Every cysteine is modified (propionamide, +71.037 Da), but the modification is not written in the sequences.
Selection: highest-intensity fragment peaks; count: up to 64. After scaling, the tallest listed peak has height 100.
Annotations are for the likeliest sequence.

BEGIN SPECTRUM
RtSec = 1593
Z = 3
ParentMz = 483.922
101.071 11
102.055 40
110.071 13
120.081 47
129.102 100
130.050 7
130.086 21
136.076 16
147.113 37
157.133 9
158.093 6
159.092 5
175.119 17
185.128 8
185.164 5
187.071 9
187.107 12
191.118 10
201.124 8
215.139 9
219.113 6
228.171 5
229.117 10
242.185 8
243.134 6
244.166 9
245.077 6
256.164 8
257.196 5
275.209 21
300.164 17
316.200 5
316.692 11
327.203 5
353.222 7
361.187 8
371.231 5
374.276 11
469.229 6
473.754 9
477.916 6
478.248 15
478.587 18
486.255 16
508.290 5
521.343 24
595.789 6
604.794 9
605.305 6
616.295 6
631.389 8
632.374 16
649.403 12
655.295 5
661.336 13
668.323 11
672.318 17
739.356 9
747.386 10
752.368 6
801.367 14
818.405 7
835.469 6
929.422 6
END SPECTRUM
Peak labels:
y1 +K	147.11
y2 +K	275.21
y3 +V	374.28
y4 +F	521.34
y5 +Q	649.40
y7 +GE	835.47
y10++ +EDE	604.79
y11++ +L	661.34
b2 +KL	242.19
b3 +E	371.23
b4 +D	486.26
b6 +EG	672.32
b7 +E	801.37
b8 +Q	929.42
y1-H2O	129.10
y1-NH3	130.09
y2-H2O	257.20
y5-NH3	632.37
y5-NH3++	316.69
y8-H2O++	473.75
y10-H2O++	595.79
b3-H2O	353.22
b4-NH3	469.23
b6-NH3	655.30
precursor-H2O+++	477.92
precursor-NH3+++	478.25
int(EG)	187.07
int(LE-CO)	215.14
int(VK)	228.17
int(LE)	243.13
int(ED)	245.08
Q immonium	101.07
E immonium	102.06
F immonium	120.08
precursor-NH3+++ isotope	478.59
Sequence: KLEDEGEQFVKK
How sure: very strong
Competing matches: nothing close
Mods: none | Elemental formula: C64H104N16O22 | Theoretical neutral mass: 1448.7511 Da | Share of listed intensity explained: 69% | Backbone bonds with an ion: 11 of 11 | Taxon: Bos taurus | Observed mass: 1448.744 Da

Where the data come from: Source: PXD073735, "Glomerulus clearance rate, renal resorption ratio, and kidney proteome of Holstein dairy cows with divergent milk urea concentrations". This one is from Bos taurus. Conditions of this sample: strain: German Holstein; material: kidney cortex and medulla; medium: total mixed ration, 15% crude protein. The digestion used trypsin. The data come from Q Exactive HF.